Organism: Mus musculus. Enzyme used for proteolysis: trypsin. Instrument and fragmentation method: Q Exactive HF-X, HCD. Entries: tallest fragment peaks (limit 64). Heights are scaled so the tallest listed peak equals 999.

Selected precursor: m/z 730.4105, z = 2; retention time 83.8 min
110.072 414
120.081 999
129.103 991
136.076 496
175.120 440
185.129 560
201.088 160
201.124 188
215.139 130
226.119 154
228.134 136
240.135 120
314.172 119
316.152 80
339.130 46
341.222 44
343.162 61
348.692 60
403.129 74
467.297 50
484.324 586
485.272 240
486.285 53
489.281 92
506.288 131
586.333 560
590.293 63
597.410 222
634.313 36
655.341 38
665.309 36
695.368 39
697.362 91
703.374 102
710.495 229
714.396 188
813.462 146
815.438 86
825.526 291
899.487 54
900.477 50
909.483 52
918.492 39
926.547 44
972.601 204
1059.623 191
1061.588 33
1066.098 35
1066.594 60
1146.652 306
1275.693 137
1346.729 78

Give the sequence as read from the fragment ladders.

Neutral precursor mass: 1458.806 Da, from m/z 730.4105 at charge 2+.

The y ladder begins at 19.018 (water plus a proton) and is read from the C-terminus:
y1 175.120: +156.102 = R
y 484.324: +309.204 = a gap (residues unknown)
y 597.410: +113.086 = L/I
y 710.495: +113.085 = L/I
y 825.526: +115.031 = D
y 1059.623: +234.097 = possibly A + Y, or F + S, or H + P (order not shown)
y 1146.652: +87.029 = S
y 1275.693: +129.041 = E
y 1346.729: +71.036 = A
MH+ minus the last y ion: 113.08 = L/I

From a start of one proton (1.007), the b ions read from the N-terminal end:
b2 185.129: +184.122 = possibly A + L/I (order not shown)
b3 314.172: +129.043 = E

Result: LAES[234.097 Da]DLL[309.204 Da]R, incomplete where a mass is shown. L = Leu or Ile.

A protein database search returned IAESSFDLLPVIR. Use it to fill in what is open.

234.097: SF, 234.100 by calculation
309.204: PVI, 309.205 by calculation
Calculated mass 1458.808 Da; observed 1458.806 Da.

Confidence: 99%
Assigned peaks:
  175.12 y1
  484.32 y4
  597.41 y5
  710.50 y6
  825.53 y7
  1059.62 y9
  1146.65 y10
  1275.69 y11
  1346.73 y12
  185.13 b2
  314.17 b3
  467.30 y4-NH3
  201.09 int AE
  120.08 Imm-F